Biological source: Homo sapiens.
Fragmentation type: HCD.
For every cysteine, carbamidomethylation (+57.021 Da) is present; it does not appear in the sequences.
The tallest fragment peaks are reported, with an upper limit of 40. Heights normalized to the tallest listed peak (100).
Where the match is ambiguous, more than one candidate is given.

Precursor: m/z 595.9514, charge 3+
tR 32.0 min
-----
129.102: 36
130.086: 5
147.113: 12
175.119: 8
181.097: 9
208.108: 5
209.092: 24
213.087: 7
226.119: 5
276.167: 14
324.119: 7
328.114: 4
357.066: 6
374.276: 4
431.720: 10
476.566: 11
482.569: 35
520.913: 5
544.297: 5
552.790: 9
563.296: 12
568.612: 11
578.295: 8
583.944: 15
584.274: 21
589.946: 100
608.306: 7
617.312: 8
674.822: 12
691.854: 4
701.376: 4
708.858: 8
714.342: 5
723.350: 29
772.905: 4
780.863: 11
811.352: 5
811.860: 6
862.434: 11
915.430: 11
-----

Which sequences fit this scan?
QPDPDENKPM[+15.9949]EDKVK (0.99)

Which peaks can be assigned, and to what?
147.113 (y1), 374.276 (y3), 862.434 (y7), 431.720 (y7^2), 552.790 (y9^2), 617.312 (y10^2), 674.822 (y11^2), 723.350 (y12^2), 482.569 (y12^3), 780.863 (y13^2), 520.913 (y13^3), 226.119 (b2), 129.102 (y1-H2O), 130.086 (y1-NH3), 608.306 (y10-H2O^2), 714.342 (y12-H2O^2), 208.108 (b2-H2O), 209.092 (b2-NH3), 324.119 (b3-NH3), 811.860 (b14-NH3^2), 589.946 (precursor-H2O^3), 213.087 (internal PD), 328.114 (internal DPD)